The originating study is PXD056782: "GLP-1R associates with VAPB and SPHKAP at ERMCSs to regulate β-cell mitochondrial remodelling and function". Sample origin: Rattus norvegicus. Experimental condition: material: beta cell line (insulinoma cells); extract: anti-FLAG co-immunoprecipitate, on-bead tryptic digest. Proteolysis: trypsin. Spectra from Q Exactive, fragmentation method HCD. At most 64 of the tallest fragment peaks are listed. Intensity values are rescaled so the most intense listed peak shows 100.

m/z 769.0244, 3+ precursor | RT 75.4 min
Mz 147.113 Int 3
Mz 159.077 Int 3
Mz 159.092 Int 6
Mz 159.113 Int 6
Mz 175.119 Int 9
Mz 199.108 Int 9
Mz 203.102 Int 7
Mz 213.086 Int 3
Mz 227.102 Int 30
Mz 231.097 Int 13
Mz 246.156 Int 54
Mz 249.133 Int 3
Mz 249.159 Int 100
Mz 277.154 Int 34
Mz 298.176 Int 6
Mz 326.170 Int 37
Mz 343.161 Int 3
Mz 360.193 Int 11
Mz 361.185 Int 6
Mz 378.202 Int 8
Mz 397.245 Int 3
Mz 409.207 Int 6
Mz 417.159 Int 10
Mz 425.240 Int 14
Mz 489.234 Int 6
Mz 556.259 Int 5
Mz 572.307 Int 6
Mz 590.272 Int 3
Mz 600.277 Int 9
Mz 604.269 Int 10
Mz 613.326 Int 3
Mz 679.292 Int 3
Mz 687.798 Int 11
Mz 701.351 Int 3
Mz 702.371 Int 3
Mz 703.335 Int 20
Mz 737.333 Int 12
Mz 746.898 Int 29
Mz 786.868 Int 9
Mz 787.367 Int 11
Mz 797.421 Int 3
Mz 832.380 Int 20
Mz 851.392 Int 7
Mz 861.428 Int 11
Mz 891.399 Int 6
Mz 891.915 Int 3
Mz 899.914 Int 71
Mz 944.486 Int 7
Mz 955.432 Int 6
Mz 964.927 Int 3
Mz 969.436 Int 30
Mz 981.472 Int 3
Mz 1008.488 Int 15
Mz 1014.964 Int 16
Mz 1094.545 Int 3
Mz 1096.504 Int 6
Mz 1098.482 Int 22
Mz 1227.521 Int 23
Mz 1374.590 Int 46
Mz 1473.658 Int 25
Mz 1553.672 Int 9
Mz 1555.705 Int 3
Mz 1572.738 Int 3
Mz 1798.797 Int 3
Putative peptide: YITEPEVVFEEHEVNEDAR, probability 0.99
Mods: none
Calculated monoisotopic mass: 2304.0546 Da
Backbone bonds with an ion: 15 of 18
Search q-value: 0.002
Observed mass: 2304.051 Da
Order not shown by the fragments: Y1-I2, P5-E6, N15-E16
Assigned peaks:
m/z 249.159: a2
m/z 899.914: y15++
m/z 246.156: y2
m/z 1374.590: y11
m/z 326.170: internal PEV
m/z 277.154: b2
m/z 227.102: internal EP
m/z 969.436: y8
m/z 1473.658: y12
m/z 1227.521: y10
m/z 1098.482: y9
m/z 703.335: y6
m/z 832.380: y7
m/z 1014.964: y17++
m/z 425.240: internal PEVV
m/z 231.097: internal TE
m/z 737.333: y12++
m/z 787.367: y13++ isotope
m/z 687.798: y11++
m/z 360.193: b3-H2O
m/z 604.269: y5
m/z 786.868: y13++
m/z 175.119: y1
m/z 199.108: internal EP-CO
m/z 378.202: b3
m/z 203.102: internal TE-CO
m/z 955.432: y16-H2O++
m/z 361.185: y3
m/z 572.307: internal PEVVF
m/z 489.234: b4-H2O
m/z 891.399: y15-NH3++
m/z 343.161: internal EVN
m/z 1572.738: y13
m/z 1555.705: y13-NH3
m/z 701.351: internal PEVVFE
m/z 213.086: internal TE-H2O
m/z 679.292: y11-NH3++